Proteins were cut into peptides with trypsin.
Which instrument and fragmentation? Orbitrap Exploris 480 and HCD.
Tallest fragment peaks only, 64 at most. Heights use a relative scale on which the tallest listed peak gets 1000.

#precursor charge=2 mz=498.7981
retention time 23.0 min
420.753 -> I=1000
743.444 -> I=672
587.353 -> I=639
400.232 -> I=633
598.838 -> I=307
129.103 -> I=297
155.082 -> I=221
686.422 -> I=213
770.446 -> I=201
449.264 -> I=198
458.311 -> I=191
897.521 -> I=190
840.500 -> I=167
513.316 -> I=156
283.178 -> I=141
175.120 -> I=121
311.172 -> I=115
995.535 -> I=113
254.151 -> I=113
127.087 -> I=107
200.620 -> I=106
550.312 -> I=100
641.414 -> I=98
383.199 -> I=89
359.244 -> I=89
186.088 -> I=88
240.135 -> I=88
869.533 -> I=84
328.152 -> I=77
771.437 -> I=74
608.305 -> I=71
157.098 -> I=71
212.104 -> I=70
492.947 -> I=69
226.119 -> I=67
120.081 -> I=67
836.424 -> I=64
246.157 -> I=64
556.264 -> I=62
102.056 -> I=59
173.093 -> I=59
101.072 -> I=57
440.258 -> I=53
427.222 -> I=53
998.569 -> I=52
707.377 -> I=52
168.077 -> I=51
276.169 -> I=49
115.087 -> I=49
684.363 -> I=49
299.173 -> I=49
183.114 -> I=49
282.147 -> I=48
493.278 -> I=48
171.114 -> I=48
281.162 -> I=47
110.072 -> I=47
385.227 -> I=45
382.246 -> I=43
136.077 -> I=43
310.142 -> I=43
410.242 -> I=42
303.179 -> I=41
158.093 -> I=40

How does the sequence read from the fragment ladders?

The precursor ion at m/z 498.7981 carries charge 2+, so its neutral mass is 995.582 Da.

y series read C-terminus first; origin at water plus a proton (19.018):
y1 175.120: +156.102 = R
y2 246.157: +71.037 = A
y3 359.244: +113.087 = L/I
y4 458.311: +99.067 = V
y5 587.353: +129.042 = E
y6 686.422: +99.069 = V
y7 743.444: +57.022 = G
y8 840.500: +97.056 = P
y9 897.521: +57.021 = G
From the final y ion to the full peptide (MH+): 99.07 = V

From a start of one proton (1.007), the b ions read from the N-terminal end:
b 157.098: +156.091 = a mass that would fit R, or G + V
b 254.151: +97.053 = P
b 311.172: +57.021 = G
b 410.242: +99.070 = V

The matching sequence is VGPGVEVLAR, which has a calculated mass of 995.576 Da. Note that the steps do not separate L from I.

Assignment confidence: 99%
Interpreted peaks:
  175.12 y1+
  246.16 y2+
  359.24 y3+
  458.31 y4+
  587.35 y5+
  686.42 y6+
  743.44 y7+
  840.50 y8+
  420.75 y8++
  897.52 y9+
  449.26 y9++
  157.10 b2+
  254.15 b3+
  311.17 b4+
  410.24 b5+
  158.09 y1-NH3+
  440.26 y9-H2O++
  129.10 a2+
  283.18 a4+
  382.25 a5+
  127.09 internal GP-CO
  155.08 internal GP
  212.10 internal GPG
  102.06 imm. E